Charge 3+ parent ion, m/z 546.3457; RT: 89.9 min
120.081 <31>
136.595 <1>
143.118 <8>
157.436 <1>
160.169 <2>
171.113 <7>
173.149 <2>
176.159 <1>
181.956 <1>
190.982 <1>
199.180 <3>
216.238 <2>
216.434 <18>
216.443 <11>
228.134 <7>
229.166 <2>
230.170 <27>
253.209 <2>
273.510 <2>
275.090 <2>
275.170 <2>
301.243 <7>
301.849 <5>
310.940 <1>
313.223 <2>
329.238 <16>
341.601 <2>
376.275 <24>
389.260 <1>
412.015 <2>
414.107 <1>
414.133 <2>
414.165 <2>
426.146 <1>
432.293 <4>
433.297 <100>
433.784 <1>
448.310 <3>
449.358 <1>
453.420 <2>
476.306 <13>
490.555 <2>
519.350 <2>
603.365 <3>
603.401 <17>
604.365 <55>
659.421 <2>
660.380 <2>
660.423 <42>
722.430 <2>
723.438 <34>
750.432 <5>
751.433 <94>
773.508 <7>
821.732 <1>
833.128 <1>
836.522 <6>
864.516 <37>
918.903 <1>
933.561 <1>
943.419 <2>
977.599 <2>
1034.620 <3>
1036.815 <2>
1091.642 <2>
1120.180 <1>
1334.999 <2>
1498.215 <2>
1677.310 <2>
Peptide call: [TMT6plex]-VFAGFLLGGIGK[TMT6plex] - almost certain
Modified residues: a TMT 6/10/11-plex tag on the N-terminus and a TMT 6/10/11-plex tag on K12; Molecular formula: C74[13C]8H131N15[15N]2O17; Calculated monoisotopic mass: 1636.0118 Da; Bonds covered: 10 of 11; From protein: Hemocyanin type 1 (A0A7R6RYX0); Protein positions: 745-756; Order not shown by the fragments: A3-G4
Labelled peaks:
120.081	immonium F
143.118	int LG-CO
171.113	int LG
228.134	int LGG
230.170	whole tag
301.243	a1
329.238	b1
376.275	y1
433.297	y2
448.310	a2
476.306	b2
519.350	a3
603.401	y4
604.365	b4
660.423	y5
723.438	a5
751.433	b5
773.508	y6
836.522	a6
864.516	b6
977.599	b7
1034.620	b8
1091.642	b9

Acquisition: Taxonomy: Haliotis discus hannai. Sample conditions: run type: fraction series; material: cerebral ganglion; time of day: 00:00 (group D) and 12:00 (group L) mixed in TMT set. The sample was digested using trypsin. Mass spectrometer LTQ FT, fragmentation HCD.